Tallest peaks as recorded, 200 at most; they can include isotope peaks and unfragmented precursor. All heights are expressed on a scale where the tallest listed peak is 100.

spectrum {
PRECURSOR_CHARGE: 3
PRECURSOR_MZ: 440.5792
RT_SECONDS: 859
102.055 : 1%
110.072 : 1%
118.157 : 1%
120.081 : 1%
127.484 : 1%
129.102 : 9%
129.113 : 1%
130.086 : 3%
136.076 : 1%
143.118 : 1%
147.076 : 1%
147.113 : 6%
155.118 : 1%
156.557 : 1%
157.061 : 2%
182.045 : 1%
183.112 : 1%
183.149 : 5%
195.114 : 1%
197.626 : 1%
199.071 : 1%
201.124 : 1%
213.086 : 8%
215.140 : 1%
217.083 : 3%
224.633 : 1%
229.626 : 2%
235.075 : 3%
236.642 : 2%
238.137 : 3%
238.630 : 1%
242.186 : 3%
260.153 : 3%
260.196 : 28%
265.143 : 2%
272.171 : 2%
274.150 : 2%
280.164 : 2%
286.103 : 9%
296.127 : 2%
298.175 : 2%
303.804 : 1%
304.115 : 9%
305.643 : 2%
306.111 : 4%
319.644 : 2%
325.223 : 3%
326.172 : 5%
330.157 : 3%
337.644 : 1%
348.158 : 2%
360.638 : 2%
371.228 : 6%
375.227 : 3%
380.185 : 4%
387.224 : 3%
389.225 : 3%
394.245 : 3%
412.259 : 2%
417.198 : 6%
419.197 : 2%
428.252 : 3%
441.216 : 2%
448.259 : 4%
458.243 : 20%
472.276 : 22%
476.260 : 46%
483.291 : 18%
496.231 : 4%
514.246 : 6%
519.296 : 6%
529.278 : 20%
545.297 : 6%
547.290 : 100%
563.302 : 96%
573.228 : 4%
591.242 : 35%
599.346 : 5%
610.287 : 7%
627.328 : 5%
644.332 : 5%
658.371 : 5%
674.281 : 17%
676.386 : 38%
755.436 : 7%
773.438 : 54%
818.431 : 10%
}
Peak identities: 147.11 y1 +K; 260.20 y2 +L; 563.30 y5 +SSE; 676.39 y6 +L; 773.44 y7 +P; 387.22 y7^2; 242.19 b2 +KL; 389.23 b3 +M(ox); 195.11 b3^2; 238.63 b4^2 +S; 547.29 b5 +A; 274.15 b5^2; 129.10 y1-18; 130.09 y1-17; 371.23 y3-18; 545.30 y5-18; 658.37 y6-18; 325.22 b3-64; 458.24 b4-18; 229.63 b4-18^2; 483.29 b5-64; 529.28 b5-18; 265.14 b5-18^2; 519.30 a5; 183.11 int. LS-18; 199.07 int. SE-18; 201.12 int. LS; 217.08 int. SE; 235.08 int. M(ox)S; 280.16 int. PLS-18; 286.10 int. SSE-18; 298.18 int. PLS; 304.12 int. SSE; 306.11 int. M(ox)SA; 348.16 int. LM(ox)S; 417.20 int. LSSE; 419.20 int. LM(ox)SA; 514.25 int. PLSSE; 102.06 immonium E
Interpretation: KLM(ox)SAPLSSELK [99%]
PTMs: oxidation on M3; Elemental formula: C57H102N14O19S; Monoisotopic mass: 1318.7166 Da; Backbone bonds with an ion: 8 of 11; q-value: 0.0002; Measured neutral mass: 1318.716 Da

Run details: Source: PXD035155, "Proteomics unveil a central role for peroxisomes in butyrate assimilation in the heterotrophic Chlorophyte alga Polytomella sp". Species of origin: Polytomella sp. SAG 198.80. Sample conditions: strain: SAG 198.80; material: cells; medium: HAP medium with acetate (1 gC/L); time: exponential growth phase. Cleaved with trypsin. Which instrument? Q Exactive HF.